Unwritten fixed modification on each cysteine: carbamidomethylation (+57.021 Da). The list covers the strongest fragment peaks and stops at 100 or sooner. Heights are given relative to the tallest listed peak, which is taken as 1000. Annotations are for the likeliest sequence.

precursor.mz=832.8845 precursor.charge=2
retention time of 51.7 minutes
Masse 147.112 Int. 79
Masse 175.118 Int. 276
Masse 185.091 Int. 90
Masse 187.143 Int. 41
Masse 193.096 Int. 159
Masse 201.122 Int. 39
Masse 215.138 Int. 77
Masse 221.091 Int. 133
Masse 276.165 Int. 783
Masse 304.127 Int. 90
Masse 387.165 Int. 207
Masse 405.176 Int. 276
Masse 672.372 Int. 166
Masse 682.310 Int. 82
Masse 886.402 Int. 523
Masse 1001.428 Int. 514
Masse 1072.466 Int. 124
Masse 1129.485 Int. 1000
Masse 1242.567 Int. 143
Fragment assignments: 175.118 y1, 187.143 TL-CO internal, 193.096 a2, 215.138 TL internal, 221.091 b2, 276.165 y2, 304.127 b3-H2O, 405.176 b4-H2O, 682.310 y6, 886.402 y8, 1001.428 y9, 1072.466 y10, 1129.485 y11, 1242.567 y12
Peptide: GYTTLGADGFGFSDTR
Confidence: 0.99
Next best: none close
Modifications: none
Elemental formula: C73H105N19O26
Explained intensity: 88%
Backbone bonds with an ion: 9 of 15
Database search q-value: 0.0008
Measured neutral mass: 1663.754 Da

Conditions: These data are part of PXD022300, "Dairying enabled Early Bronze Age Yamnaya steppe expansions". Ancient dental calculus from individuals of the western Eurasian steppe, from the Eneolithic to the Late Bronze Age, was analysed by shotgun palaeoproteomics. The aim was to detect dietary milk proteins and their animal source, and to test whether dairying began at the start of the Early Bronze Age. Each run is one individual's calculus extract. For digestion, trypsin was used. The data come from Q Exactive HF.